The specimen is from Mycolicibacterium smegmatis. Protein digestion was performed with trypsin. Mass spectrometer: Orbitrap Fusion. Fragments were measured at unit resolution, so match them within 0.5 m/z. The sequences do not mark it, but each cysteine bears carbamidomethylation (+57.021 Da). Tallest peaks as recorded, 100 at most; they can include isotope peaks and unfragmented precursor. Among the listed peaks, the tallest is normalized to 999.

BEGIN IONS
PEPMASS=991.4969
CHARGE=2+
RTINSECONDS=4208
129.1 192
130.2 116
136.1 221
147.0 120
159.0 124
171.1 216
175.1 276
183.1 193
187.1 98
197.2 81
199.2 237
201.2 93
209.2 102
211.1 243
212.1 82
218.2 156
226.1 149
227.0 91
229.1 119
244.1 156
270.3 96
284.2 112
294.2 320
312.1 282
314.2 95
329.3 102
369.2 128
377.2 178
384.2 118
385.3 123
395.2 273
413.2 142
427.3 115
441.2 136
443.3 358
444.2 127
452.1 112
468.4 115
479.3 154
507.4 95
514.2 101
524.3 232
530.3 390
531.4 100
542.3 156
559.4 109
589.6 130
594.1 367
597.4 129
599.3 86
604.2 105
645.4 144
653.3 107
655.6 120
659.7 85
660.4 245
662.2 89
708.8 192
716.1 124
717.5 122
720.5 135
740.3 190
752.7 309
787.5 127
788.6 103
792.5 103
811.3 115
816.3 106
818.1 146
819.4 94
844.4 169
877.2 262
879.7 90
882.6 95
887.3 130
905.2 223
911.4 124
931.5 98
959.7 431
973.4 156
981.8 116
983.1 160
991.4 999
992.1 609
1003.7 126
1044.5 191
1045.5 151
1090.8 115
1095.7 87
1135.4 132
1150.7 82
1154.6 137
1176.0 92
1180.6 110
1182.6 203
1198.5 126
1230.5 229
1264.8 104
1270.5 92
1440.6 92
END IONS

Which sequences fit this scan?
TPLTEPLWAEQADSPQAK
ID confidence: high

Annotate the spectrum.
{"129.1": "y1-H2O", "159.0": "W immonium", "171.1": "a2", "199.2": "b2", "201.2": "y2-NH3", "218.2": "y2", "284.2": "a3", "294.2": "b3-H2O", "312.1": "b3", "329.3": "y3-NH3", "385.3": "a4", "395.2": "b4-H2O", "413.2": "b4", "443.3": "y4", "444.2": "y4 13C", "524.3": "b5-H2O", "530.3": "y5", "531.4": "y5 13C", "542.3": "b5", "645.4": "y6", "844.4": "y8", "973.4": "y9", "1044.5": "y10", "1045.5": "y10 13C", "1230.5": "y11", "1440.6": "y13"}

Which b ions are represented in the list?
b2, b3, b4 and b5.

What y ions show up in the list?
y2, y4, y5, y6, y8, y9, y10, y11 and y13.